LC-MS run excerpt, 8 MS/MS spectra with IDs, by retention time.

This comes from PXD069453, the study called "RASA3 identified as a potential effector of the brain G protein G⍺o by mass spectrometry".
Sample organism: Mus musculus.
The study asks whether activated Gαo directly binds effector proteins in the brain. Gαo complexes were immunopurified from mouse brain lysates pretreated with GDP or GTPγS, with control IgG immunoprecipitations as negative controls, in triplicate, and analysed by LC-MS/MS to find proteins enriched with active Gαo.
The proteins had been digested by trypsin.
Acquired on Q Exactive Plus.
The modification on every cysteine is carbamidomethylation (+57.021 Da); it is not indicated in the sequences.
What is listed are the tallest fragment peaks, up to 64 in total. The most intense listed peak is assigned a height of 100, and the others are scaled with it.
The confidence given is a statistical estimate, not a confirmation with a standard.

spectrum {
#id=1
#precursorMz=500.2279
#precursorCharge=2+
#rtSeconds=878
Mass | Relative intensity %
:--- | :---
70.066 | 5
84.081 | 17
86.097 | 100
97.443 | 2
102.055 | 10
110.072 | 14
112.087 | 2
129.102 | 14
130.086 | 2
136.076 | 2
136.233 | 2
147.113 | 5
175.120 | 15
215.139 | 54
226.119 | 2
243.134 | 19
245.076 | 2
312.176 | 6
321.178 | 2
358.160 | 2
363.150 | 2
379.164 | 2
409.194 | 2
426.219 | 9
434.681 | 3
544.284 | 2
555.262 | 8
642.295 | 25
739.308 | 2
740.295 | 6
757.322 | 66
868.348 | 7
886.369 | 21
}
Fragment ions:
y1: 175.12
y2: 312.18
y3: 426.22
y4: 555.26
y5: 642.30
y6: 757.32
y6^2: 379.16
y7: 886.37
b2: 243.13
b3: 358.16
y3-17: 409.19
y6-18: 739.31
y6-17: 740.30
y7-18: 868.35
y7-18^2: 434.68
a2: 215.14
ED internal: 245.08
imm L/I: 86.10
imm E: 102.06
imm H: 110.07
imm R-17: 112.09
What it could be:
* LEDSENHR - very high
Mods: none
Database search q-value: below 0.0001

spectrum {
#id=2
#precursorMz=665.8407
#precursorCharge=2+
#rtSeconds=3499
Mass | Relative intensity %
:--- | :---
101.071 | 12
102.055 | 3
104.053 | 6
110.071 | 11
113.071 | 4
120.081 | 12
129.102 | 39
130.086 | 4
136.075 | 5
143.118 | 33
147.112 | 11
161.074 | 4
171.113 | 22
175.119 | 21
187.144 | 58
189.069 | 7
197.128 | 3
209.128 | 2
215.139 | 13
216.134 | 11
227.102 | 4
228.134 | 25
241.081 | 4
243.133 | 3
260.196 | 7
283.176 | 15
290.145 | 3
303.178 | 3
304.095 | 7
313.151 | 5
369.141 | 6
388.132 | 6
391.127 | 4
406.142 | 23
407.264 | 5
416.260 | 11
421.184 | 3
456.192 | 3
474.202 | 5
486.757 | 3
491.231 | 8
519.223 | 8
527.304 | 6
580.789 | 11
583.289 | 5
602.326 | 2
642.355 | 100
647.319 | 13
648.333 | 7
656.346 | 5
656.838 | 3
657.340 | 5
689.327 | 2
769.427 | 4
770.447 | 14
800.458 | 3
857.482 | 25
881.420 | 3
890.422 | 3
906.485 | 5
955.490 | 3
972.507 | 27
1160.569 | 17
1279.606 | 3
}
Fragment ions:
y1: 175.12
y2: 303.18
y3: 416.26
y5: 642.36
y6: 770.45
y7: 857.48
y8: 972.51
y8^2: 486.76
y10: 1160.57
y10^2: 580.79
b2: 171.11
b3: 228.13
b5: 474.20
b7: 689.33
y8-17: 955.49
b5-18: 456.19
a2: 143.12
parent-18^2: 656.84
GM-28 internal: 161.07
GM internal: 189.07
EL-28 internal: 215.14
SK internal: 216.13
PE internal: 227.10
EL internal: 243.13
GMD internal: 304.10
GMDS internal: 391.13
imm Q: 101.07
imm E: 102.06
imm M: 104.05
What it could be:
* GLGMDSKPELQR - very high
Mods: none
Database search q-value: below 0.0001

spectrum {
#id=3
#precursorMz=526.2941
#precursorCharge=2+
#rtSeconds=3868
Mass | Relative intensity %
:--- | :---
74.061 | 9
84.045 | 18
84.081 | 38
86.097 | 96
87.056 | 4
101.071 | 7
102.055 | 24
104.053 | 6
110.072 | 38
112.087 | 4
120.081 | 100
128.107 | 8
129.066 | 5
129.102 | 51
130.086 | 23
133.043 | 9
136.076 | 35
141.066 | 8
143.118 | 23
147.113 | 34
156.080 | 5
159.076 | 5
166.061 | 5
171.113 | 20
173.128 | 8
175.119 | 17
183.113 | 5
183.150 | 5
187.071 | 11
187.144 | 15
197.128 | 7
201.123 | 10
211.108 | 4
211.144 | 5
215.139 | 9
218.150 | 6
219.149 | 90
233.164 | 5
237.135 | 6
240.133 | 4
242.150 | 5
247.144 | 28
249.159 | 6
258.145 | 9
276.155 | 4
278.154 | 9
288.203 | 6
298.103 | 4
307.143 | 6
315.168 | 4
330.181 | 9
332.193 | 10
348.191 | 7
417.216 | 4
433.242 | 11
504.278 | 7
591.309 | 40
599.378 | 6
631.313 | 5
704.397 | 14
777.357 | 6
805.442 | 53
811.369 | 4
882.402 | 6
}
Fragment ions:
y1: 147.11
y2: 218.15
y3: 332.19
y4: 433.24
y5: 504.28
y6: 591.31
y7: 704.40
y8: 805.44
b2: 247.14
b3: 348.19
y1-18: 129.10
y1-17: 130.09
y2-17: 201.12
y3-17: 315.17
b3-18: 330.18
a2: 219.15
SA-18 internal: 141.07
SA internal: 159.08
TL-28 internal: 187.14
TL-18 internal: 197.13
TL internal: 215.14
imm T: 74.06
imm K-17: 84.08
imm L/I: 86.10
imm N: 87.06
imm F: 120.08
What it could be:
* FVTLSATNAK - very high
Mods: none
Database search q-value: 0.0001

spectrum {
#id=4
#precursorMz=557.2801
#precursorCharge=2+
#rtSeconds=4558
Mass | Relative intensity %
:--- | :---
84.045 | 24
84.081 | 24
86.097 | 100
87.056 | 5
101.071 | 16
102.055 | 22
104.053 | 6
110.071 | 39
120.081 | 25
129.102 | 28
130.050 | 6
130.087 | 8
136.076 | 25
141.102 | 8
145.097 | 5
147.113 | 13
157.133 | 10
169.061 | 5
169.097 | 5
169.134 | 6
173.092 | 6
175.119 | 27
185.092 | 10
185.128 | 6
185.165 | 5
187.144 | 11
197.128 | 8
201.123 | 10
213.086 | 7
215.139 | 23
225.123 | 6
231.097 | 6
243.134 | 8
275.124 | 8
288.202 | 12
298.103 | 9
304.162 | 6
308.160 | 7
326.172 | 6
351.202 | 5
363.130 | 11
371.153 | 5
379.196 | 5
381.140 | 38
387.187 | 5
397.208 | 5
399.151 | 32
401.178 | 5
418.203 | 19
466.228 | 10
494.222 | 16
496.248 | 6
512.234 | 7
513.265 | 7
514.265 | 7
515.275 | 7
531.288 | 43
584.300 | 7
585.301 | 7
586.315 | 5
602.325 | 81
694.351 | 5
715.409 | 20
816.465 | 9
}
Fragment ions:
y1: 175.12
y2: 304.16
y3: 418.20
y4: 531.29
y5: 602.33
y6: 715.41
b2: 169.06
b3: 298.10
b4: 399.15
b5: 512.23
y3-17: 401.18
y4-17: 514.27
y5-17: 585.30
b4-18: 381.14
b5-18: 494.22
a1: 84.05
a4: 371.15
LA-28 internal: 157.13
LA internal: 185.13
TL-28 internal: 187.14
TL-18 internal: 197.13
ET-18 internal: 213.09
TL internal: 215.14
ET internal: 231.10
imm L/I: 86.10
imm N: 87.06
imm Q: 101.07
imm E: 102.06
What it could be:
* (pyro)-QGETLALNER - very high
Mods: cyclisation to pyroglutamate on the N-terminus
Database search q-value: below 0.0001

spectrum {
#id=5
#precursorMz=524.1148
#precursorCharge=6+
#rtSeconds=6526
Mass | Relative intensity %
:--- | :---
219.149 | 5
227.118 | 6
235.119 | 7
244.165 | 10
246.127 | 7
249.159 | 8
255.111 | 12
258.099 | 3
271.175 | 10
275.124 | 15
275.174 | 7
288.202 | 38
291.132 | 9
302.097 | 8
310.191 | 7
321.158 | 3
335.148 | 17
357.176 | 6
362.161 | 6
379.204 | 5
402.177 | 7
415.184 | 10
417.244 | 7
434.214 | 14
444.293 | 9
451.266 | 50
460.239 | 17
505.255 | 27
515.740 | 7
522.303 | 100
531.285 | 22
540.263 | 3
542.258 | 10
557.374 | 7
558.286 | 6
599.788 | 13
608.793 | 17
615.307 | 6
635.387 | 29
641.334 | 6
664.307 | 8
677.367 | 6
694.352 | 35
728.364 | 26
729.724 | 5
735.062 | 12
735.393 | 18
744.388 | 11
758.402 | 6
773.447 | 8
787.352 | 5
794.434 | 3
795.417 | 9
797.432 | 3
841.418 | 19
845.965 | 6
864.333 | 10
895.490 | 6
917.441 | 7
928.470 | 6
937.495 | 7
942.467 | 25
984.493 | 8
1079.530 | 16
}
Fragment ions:
y2: 288.20
y3: 451.27
y4: 522.30
y5: 635.39
y6: 795.42
y8: 937.50
b6: 677.37
b20^3: 735.06
y2-17: 271.18
GED internal: 302.10
IGED internal: 415.18
b20^3+i: 735.39
What it could be:
* NSKPIHTTILNPHVHVIGEDAACIAYIR - high
Mods: only the fixed ones
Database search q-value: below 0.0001

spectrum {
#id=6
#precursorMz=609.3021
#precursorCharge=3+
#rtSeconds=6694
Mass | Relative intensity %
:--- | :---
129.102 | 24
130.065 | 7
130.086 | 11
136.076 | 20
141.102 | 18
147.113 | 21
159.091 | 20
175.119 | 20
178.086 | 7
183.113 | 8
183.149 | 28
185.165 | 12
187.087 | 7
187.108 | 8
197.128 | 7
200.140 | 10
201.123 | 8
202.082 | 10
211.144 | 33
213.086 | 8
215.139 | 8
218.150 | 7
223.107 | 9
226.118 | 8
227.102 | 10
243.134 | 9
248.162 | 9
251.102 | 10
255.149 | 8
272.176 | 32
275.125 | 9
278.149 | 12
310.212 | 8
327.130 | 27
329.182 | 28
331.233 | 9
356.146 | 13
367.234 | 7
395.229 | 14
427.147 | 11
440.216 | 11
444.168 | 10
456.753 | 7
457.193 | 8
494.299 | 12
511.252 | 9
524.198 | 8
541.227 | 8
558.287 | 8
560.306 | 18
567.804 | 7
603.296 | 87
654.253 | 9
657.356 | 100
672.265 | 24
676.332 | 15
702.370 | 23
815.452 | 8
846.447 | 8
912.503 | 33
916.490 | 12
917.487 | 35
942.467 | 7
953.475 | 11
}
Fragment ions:
y1: 147.11
y2: 248.16
y5: 603.30
y6: 702.37
y7: 815.45
y8: 912.50
y8^2: 456.75
b4: 444.17
b5: 541.23
b6: 672.27
y1-18: 129.10
y1-17: 130.09
b4-17: 427.15
b5-17: 524.20
b6-18: 654.25
PLV internal: 310.21
PEE internal: 356.15
PEET internal: 457.19
What it could be:
* QEDAPMIEPLVPEETK - very high
Mods: none
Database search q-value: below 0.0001

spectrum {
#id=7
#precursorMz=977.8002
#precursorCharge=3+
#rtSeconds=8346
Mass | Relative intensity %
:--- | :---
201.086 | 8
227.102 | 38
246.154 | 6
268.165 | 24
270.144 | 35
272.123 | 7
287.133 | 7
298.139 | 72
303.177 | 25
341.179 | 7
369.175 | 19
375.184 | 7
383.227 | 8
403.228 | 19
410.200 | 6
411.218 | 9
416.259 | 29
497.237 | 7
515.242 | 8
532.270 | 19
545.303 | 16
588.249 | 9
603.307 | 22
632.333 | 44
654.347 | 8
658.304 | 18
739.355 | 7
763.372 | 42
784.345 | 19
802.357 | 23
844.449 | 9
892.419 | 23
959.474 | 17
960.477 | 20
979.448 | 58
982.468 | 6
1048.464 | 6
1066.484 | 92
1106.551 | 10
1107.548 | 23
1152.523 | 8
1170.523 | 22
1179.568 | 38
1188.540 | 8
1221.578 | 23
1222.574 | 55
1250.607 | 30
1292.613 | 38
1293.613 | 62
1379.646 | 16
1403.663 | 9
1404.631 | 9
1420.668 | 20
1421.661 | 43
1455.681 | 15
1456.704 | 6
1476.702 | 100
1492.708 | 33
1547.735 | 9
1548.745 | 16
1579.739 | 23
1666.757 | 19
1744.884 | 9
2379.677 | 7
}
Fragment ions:
y2: 246.15
y3: 303.18
y4: 416.26
y5: 545.30
y6: 632.33
y7: 763.37
y8: 892.42
y9: 979.45
y10: 1066.48
y11: 1179.57
y12: 1250.61
y13: 1379.65
y14: 1476.70
y15: 1547.74
b2: 201.09
b3: 272.12
b7: 658.30
b9: 802.36
b13: 1188.54
b16: 1455.68
y10-18: 1048.46
y29-18^2: 1421.66
b9-18: 784.35
b13-18: 1170.52
PE internal: 227.10
PVA internal: 268.17
APE internal: 298.14
APEA internal: 369.18
y15+i: 1548.75
What it could be:
* AEAESGLGSPTSTPVAPEALSSEMSELGAR - very high
Mods: none
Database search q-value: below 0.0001

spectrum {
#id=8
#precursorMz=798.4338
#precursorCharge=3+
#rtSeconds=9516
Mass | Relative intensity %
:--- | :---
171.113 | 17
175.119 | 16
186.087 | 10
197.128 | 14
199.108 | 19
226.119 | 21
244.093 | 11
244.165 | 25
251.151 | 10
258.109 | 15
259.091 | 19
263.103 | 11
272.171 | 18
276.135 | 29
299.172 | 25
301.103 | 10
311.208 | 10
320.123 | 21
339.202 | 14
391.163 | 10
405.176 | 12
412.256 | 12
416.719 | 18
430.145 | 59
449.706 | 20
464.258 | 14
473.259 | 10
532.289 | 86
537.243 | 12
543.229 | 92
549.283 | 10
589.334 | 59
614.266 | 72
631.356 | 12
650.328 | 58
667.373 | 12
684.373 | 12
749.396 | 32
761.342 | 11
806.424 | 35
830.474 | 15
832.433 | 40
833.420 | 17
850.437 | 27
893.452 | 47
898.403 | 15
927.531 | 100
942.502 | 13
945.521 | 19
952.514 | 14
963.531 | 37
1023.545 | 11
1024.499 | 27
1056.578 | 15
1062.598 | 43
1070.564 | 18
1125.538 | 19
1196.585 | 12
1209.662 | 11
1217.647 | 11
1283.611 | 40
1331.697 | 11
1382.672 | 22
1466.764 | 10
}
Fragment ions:
y2: 244.17
y5: 589.33
y8: 830.47
y9: 927.53
y10: 1056.58
y12: 1331.70
b2: 251.15
b5: 537.24
b6: 650.33
b7: 749.40
b8: 850.44
b9: 963.53
b10: 1062.60
b11: 1209.66
b13: 1466.76
b8-18: 832.43
b8-17: 833.42
b8-18^2: 416.72
b9-18: 945.52
b9-18^2: 473.26
b18-18^2: 942.50
PGA internal: 226.12
PGAL internal: 339.20
FQE internal: 405.18
What it could be:
* HIGNDIVTIVFQEPGALPFTPK - very high
Mods: none
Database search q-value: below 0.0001